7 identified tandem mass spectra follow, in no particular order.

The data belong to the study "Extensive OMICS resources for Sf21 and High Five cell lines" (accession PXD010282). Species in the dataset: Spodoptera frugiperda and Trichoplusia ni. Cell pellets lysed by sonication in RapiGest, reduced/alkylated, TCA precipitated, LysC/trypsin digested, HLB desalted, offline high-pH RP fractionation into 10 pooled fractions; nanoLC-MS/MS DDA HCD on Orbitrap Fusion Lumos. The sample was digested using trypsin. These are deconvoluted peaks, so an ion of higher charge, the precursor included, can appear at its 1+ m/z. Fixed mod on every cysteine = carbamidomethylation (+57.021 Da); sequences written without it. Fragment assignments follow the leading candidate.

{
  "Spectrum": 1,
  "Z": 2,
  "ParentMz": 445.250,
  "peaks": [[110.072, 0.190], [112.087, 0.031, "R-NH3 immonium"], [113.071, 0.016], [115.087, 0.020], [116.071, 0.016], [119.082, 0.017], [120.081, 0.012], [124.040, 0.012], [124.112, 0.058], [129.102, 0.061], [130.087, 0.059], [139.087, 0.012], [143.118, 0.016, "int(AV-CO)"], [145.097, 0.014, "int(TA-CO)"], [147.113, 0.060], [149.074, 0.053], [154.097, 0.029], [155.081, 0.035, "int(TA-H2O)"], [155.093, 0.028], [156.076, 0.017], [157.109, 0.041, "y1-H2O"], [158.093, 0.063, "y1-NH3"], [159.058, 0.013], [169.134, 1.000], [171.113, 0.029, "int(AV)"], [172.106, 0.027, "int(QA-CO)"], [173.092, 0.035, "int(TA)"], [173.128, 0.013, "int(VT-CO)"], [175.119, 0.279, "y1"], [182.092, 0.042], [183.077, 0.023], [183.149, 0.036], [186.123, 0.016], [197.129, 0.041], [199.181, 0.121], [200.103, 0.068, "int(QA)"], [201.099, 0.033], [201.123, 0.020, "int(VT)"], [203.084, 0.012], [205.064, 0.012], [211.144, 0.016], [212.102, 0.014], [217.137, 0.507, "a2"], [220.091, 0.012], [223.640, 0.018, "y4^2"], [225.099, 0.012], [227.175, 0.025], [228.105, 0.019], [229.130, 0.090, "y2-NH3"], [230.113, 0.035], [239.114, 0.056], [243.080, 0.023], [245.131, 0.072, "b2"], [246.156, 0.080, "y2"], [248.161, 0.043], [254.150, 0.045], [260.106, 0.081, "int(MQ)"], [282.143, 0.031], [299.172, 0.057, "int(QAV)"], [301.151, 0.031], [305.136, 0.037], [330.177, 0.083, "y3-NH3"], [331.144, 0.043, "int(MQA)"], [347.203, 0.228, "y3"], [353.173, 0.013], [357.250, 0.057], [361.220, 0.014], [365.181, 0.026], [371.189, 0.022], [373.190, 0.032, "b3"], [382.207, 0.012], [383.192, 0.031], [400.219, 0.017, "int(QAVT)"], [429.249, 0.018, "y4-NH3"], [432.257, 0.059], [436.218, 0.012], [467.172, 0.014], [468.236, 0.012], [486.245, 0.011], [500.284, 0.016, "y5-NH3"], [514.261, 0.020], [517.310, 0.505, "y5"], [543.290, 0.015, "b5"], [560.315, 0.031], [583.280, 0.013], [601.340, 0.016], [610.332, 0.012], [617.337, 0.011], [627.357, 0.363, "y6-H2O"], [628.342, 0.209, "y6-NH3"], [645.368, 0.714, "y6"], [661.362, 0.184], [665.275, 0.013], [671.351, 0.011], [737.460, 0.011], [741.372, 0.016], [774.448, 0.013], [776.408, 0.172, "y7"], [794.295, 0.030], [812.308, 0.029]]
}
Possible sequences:
#1 LMQAVTAR - 99%
Modified residues: none
Calculated monoisotopic mass: 888.4851 Da
Share of listed intensity explained: 56%
Bonds covered: 7 of 7
Order taken from the database: none

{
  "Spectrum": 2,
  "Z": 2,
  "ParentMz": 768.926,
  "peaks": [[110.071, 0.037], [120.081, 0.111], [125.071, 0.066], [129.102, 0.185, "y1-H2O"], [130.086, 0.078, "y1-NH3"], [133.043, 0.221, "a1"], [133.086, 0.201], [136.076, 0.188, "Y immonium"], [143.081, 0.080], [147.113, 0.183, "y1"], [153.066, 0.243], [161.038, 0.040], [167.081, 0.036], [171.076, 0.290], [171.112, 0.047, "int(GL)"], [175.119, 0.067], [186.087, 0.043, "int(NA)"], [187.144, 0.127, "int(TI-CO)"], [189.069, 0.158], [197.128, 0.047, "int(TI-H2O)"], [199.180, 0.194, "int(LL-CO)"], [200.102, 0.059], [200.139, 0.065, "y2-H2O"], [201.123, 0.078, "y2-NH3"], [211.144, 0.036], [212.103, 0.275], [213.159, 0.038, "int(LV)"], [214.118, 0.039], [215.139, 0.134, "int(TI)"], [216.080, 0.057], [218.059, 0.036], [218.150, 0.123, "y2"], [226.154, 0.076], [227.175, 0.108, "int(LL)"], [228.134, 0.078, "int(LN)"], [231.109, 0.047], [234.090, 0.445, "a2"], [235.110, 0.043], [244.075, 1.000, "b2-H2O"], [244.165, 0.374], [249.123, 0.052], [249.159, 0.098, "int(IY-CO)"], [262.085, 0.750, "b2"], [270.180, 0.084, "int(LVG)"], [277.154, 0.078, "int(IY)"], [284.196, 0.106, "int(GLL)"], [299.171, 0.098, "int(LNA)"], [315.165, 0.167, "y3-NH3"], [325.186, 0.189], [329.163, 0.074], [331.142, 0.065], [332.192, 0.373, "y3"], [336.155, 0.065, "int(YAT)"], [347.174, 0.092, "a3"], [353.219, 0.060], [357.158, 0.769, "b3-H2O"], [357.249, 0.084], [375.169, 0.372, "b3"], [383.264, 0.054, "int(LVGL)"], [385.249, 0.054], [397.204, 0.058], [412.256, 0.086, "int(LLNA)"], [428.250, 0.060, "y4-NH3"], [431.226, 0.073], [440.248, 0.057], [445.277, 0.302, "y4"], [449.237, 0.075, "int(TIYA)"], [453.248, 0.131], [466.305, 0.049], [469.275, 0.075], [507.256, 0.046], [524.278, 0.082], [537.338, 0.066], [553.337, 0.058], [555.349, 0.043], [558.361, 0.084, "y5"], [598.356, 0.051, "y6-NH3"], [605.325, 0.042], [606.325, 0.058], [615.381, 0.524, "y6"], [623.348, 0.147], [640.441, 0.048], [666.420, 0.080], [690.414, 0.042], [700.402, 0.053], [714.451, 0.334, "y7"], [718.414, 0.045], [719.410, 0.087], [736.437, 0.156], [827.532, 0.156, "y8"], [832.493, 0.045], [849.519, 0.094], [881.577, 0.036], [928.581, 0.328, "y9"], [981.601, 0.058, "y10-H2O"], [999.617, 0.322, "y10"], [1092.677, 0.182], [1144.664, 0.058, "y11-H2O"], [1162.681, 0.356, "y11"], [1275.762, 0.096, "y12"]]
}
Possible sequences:
#1 CTIYATLVGLLNAK - 99%
Modified residues: only the fixed ones
Calculated monoisotopic mass: 1535.8382 Da
Share of listed intensity explained: 66%
Bonds covered: 12 of 13
Order taken from the database: C1-T2

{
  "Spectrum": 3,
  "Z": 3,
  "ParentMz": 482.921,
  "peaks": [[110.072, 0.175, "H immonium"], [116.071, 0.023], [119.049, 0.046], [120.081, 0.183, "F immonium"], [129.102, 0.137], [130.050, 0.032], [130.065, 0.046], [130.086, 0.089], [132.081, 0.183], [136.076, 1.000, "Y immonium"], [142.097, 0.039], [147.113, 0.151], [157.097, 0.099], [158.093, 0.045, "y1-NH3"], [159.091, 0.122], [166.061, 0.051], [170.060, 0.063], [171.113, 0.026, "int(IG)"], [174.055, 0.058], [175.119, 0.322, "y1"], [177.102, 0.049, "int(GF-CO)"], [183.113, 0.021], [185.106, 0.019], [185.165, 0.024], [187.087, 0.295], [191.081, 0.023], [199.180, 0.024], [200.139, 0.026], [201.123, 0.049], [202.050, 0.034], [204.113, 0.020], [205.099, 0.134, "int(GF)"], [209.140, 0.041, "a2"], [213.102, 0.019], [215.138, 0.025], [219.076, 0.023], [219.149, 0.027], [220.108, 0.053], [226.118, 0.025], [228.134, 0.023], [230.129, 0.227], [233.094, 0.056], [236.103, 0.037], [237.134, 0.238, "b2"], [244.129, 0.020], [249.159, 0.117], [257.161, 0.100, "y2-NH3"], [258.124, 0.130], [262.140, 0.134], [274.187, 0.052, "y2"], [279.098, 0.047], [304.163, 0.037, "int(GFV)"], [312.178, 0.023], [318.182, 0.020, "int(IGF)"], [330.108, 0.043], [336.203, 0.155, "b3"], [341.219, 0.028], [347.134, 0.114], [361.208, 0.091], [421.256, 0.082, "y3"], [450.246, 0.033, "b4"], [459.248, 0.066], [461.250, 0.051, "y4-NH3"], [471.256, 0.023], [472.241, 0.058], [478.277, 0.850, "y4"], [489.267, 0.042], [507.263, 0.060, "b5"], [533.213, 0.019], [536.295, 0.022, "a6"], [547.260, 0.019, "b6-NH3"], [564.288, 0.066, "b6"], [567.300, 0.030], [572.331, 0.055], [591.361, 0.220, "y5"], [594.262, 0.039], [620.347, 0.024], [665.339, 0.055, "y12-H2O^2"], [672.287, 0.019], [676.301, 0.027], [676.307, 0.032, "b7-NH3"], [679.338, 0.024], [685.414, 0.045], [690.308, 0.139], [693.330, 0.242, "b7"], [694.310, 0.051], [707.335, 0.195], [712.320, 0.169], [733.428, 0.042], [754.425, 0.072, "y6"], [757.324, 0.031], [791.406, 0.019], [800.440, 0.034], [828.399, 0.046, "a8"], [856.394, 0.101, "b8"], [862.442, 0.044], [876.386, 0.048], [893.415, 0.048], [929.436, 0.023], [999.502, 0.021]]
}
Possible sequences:
#1 VHVNGGEYIGFVR - 99%
Modified residues: none
Calculated monoisotopic mass: 1445.7415 Da
Share of listed intensity explained: 51%
Bonds covered: 11 of 12
Species: Spodoptera frugiperda
Order taken from the database: V1-H2

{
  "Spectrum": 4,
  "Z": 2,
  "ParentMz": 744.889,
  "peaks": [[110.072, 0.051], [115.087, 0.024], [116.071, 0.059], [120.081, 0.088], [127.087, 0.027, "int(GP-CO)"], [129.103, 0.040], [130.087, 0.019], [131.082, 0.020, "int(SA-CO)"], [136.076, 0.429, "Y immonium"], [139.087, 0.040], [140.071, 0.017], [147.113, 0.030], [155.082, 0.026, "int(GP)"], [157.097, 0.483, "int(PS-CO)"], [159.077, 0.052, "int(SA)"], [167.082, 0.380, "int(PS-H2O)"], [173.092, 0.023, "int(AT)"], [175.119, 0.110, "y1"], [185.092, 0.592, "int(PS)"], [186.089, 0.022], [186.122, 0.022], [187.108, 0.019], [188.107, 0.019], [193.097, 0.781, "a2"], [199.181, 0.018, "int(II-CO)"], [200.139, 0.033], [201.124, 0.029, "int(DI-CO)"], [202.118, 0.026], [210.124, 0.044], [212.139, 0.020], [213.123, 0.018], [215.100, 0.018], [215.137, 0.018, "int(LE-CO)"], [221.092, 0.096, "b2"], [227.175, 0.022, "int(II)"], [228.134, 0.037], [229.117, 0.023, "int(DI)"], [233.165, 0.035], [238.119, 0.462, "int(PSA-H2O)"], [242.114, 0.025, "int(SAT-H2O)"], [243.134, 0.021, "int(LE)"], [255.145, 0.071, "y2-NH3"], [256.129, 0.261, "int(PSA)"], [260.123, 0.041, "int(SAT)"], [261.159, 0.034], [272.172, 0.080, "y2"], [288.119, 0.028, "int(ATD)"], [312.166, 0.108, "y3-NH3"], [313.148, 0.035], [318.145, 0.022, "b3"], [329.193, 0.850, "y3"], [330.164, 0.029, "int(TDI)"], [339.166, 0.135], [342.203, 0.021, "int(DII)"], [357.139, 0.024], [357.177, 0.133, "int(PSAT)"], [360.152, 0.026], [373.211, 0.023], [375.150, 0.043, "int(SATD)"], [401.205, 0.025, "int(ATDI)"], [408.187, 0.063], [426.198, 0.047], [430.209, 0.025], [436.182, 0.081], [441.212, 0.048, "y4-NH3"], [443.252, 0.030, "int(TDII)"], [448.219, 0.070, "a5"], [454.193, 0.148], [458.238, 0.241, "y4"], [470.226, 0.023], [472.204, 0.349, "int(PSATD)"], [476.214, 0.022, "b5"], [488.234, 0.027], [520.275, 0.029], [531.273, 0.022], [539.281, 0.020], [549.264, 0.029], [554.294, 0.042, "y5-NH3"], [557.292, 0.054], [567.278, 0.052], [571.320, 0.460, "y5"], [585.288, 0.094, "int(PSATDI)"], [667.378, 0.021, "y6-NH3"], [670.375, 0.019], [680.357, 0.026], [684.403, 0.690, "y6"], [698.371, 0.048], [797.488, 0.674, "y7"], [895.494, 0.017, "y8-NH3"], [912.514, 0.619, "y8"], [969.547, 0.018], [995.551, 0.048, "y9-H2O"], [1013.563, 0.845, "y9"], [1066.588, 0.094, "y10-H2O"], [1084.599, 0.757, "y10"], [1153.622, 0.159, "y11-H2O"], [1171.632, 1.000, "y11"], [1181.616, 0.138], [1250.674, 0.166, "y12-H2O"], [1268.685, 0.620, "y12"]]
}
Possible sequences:
#1 GYPSATDIILEGPR - 99%
Modified residues: none
Calculated monoisotopic mass: 1487.7620 Da
Share of listed intensity explained: 87%
Bonds covered: 12 of 13
Species: Spodoptera frugiperda
Order taken from the database: G1-Y2

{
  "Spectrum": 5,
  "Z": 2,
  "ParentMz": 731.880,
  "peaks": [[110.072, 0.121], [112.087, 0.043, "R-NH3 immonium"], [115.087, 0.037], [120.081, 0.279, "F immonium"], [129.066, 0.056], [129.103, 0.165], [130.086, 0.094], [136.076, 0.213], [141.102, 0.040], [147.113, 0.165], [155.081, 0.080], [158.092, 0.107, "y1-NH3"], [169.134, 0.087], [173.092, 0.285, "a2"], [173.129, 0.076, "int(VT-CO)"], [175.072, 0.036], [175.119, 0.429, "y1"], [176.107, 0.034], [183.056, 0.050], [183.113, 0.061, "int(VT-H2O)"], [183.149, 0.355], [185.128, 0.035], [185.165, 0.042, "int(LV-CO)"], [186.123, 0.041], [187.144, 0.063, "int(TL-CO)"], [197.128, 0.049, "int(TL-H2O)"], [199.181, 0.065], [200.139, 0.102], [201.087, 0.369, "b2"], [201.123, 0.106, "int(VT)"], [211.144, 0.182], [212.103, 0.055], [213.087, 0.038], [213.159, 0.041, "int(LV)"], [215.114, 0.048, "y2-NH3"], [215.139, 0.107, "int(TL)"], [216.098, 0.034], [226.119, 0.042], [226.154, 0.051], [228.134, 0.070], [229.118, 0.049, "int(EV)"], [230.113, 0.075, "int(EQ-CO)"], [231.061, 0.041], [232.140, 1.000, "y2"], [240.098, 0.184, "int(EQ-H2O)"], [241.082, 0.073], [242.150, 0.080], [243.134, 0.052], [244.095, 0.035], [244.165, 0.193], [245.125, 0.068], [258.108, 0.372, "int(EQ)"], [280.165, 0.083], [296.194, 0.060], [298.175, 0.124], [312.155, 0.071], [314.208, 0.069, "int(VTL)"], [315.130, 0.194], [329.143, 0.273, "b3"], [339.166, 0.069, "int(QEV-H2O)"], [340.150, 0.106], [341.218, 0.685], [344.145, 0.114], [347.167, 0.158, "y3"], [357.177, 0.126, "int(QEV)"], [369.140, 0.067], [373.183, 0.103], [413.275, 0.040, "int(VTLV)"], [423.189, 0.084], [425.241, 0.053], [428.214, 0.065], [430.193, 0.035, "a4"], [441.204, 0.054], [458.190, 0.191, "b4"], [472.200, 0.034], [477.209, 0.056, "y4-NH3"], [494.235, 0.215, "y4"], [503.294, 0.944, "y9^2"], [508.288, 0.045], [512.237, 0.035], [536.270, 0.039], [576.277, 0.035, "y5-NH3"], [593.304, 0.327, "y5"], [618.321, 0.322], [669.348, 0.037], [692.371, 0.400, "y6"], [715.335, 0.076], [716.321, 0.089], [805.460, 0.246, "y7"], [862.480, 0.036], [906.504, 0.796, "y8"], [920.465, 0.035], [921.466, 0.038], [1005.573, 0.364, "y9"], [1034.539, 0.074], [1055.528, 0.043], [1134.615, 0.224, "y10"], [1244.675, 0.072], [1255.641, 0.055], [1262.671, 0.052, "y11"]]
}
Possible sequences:
#1 AEQEVTLVVFDGR - 99%
Modified residues: none
Calculated monoisotopic mass: 1461.7464 Da
Share of listed intensity explained: 60%
Bonds covered: 11 of 12
Order taken from the database: A1-E2

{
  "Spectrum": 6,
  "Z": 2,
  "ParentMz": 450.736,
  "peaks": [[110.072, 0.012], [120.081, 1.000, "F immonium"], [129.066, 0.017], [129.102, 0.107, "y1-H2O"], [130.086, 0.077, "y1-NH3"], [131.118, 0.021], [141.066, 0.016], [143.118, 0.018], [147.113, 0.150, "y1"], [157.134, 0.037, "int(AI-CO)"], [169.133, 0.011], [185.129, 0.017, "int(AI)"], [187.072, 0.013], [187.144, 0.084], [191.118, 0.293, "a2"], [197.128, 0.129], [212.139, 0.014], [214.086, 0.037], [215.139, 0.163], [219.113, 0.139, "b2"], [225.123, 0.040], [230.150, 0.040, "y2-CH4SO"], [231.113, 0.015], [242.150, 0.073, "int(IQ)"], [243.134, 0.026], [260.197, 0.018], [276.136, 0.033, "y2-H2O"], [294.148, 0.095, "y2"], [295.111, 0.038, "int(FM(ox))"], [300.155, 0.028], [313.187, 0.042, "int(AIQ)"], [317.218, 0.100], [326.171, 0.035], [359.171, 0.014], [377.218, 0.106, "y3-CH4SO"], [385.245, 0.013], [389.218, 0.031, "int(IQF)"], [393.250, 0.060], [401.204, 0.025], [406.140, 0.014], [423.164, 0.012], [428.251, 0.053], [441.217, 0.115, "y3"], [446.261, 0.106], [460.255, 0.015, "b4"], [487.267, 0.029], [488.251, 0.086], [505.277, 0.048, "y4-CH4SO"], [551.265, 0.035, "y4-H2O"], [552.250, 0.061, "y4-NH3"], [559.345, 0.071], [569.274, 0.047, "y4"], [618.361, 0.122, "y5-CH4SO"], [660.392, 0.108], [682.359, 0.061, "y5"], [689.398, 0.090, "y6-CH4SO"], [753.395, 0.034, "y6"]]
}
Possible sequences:
#1 FAIQFM(ox)K - 99%
Modified residues: oxidation on M6
Calculated monoisotopic mass: 899.4575 Da
Share of listed intensity explained: 68%
Bonds covered: 6 of 6
Species: Spodoptera frugiperda
Order taken from the database: none

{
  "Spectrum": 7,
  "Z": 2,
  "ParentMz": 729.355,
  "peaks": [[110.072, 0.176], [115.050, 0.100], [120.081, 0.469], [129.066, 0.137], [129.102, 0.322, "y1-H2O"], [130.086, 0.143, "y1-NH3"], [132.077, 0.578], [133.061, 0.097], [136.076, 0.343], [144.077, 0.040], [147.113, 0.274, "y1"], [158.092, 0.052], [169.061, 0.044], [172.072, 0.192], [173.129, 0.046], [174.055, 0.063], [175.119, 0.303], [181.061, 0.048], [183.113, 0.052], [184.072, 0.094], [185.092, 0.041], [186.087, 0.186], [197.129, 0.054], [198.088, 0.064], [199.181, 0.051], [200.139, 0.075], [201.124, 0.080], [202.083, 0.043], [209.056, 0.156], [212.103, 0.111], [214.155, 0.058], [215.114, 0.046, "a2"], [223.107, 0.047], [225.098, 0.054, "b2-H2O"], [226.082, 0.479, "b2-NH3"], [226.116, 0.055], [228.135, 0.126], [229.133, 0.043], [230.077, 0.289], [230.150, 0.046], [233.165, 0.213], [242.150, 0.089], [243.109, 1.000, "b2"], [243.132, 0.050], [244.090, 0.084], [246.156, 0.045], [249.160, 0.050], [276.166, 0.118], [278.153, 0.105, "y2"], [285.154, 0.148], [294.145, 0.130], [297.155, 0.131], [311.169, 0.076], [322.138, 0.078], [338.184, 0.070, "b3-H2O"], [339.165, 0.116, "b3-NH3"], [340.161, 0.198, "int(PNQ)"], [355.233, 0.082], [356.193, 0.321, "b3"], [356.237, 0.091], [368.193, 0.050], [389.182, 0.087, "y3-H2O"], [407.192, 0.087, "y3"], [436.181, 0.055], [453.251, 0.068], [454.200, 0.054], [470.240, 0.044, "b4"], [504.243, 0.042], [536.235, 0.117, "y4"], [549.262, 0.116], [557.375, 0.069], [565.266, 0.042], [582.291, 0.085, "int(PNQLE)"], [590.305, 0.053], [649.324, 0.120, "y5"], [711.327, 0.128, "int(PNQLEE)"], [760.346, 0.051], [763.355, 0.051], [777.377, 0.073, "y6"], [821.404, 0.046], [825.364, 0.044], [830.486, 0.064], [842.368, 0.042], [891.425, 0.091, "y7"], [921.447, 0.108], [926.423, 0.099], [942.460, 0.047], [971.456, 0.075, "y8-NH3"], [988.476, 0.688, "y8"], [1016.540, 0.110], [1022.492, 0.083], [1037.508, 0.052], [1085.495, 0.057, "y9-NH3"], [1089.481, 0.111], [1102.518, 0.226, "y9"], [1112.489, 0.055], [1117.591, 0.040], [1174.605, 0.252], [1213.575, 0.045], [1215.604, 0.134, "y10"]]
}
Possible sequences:
#1 NQLNPNQLEEMK - 99%
Modified residues: none
Calculated monoisotopic mass: 1456.6980 Da
Share of listed intensity explained: 40%
Bonds covered: 10 of 11
Order taken from the database: N1-Q2